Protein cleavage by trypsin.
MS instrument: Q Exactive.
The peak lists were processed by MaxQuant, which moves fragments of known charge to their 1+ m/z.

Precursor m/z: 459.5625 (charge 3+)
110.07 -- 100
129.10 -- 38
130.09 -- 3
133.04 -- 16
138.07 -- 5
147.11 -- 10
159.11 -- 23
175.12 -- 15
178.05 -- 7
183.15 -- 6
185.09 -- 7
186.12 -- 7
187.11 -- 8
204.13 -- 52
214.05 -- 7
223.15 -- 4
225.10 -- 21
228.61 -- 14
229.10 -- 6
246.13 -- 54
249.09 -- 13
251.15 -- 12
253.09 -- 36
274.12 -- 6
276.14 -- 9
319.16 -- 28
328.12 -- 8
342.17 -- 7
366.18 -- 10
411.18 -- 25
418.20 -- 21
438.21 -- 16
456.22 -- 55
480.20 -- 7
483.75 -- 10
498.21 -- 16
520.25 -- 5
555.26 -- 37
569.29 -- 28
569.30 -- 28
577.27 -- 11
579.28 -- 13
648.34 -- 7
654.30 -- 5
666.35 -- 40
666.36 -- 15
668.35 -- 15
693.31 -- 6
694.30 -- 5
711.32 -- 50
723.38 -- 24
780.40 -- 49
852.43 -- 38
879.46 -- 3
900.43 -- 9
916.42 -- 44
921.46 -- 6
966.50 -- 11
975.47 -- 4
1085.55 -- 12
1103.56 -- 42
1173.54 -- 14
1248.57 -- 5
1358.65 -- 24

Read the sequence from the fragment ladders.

Taking the precursor at m/z 459.5625 with its charge of 3+, we get a neutral mass of 1375.666 Da.

y ions in order from the C-terminus, measured from water plus a proton (19.018):
y1 147.11: +128.09 = K
y2 204.13: +57.02 = G
y3 319.16: +115.03 = D
y4 456.22: +137.06 = H
y5 569.30: +113.08 = L/I
y6 666.35: +97.05 = P
y7 723.38: +57.03 = G
y8 780.40: +57.02 = G
y9 879.46: +99.06 = V
y10 966.50: +87.04 = S
y11 1103.56: +137.06 = H
What is left from the last y ion to MH+: 273.11 = a gap, perhaps C(+57.02) + L/I, or S + W

b series from the N-terminal end, starting value H+ (1.007):
b2 274.12: +273.11 = a gap, perhaps C(+57.02) + L/I, or S + W
b3 411.18: +137.06 = H
b4 498.21: +87.03 = S
b? 654.30: +156.09 = a gap, perhaps R, or G + V
b? 711.32: +57.02 = G
b? 921.46: +210.14 = a gap, perhaps L/I + P
b? 1173.54: +252.08 = a gap, perhaps D + H
From the last b ion to the whole peptide (MH+ - H2O): 185.12 = a gap, perhaps G + K

Sequence with mass gaps: [273.11]HSVGGPLHDGK. Leu and Ile weigh the same, so both are written L.

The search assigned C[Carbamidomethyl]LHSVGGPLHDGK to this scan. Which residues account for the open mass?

- C[Carbamidomethyl]L: calculated 273.115, observed 273.11
Peptide mass: 1375.667 Da (calculated).

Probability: 0.99
Assigned peaks:
y1: 147.11
y2: 204.13
y3: 319.16
y4: 456.22
y4^2: 228.61
y5: 569.30
y6: 666.35
y7: 723.38
y8: 780.40
y9: 879.46
y10: 966.50
y10^2: 483.75
y11: 1103.56
b2: 274.12
b3: 411.18
b4: 498.21
b6: 654.30
b7: 711.32
b9: 921.46
b11: 1173.54
y1-H2O: 129.10
y1-NH3: 130.09
y2-H2O: 186.12
y2-NH3: 187.11
y4-H2O: 438.21
y6-H2O: 648.34
y11-H2O: 1085.55
b4-H2O: 480.20
b7-H2O: 693.31
a1: 133.04
a2: 246.13
int(LH-CO): 223.15
int(HS): 225.10
int(LH): 251.15
int(HD): 253.09
int(LHD): 366.18
int(PLHDG): 520.25
Imm-H: 110.07